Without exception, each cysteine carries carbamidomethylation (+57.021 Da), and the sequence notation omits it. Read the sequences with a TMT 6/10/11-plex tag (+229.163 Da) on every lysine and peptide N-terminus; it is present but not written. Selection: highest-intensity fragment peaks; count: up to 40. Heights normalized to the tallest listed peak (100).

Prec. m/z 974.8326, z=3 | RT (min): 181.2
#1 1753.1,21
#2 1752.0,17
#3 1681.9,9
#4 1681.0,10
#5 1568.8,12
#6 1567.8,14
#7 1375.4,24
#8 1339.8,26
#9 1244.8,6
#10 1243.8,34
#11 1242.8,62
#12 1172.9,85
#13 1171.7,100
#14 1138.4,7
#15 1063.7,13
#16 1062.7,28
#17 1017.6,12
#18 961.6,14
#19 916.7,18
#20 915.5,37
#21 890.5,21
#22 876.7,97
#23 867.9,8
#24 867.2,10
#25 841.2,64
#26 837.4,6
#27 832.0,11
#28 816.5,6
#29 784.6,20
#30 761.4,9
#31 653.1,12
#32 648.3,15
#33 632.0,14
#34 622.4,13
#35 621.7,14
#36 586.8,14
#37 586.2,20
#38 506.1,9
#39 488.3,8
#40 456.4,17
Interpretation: LISTDGVFSMDGDIAPLAEICELAR
Estimated probability: 99%
Other possibilities: -
Chemical formula: C124[13C]4H209N30[15N]O42S2
Theoretical neutral mass: 2921.4717 Da
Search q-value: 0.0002
Protein match: Glycine C-acetyltransferase (PAPYR_2308, A0ABQ8UQ35)
Position in protein: 175-199
Neutral mass: 2921.476 Da
Interpreted peaks: [(456.4, "b2"), (488.3, "y4"), (648.3, "y5"), (761.4, "y6"), (784.6, "b13^2+"), (816.5, "b6"), (832.0, "b14-H2O^2+"), (841.2, "b14^2+"), (876.7, "b15^2+"), (890.5, "y7"), (915.5, "b7"), (916.7, "b7 isotope"), (961.6, "y8"), (1062.7, "b8"), (1063.7, "b8 isotope"), (1138.4, "b20^2+"), (1171.7, "y10"), (1172.9, "y10 isotope"), (1242.8, "y11"), (1243.8, "y11 isotope"), (1567.8, "b13"), (1568.8, "b13 isotope"), (1681.0, "b14"), (1681.9, "b14 isotope"), (1752.0, "b15"), (1753.1, "b15 isotope")]

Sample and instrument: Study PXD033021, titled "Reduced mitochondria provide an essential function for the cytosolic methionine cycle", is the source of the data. Sample from Paratrimastix pyriformis. The sample: material: cells; tmt channels: differential centrifugation subcellular fractions (LOPIT). The sample was digested using trypsin. Spectra were recorded on Orbitrap Fusion using CID fragmentation. Fragment m/z values are accurate only to about 0.5.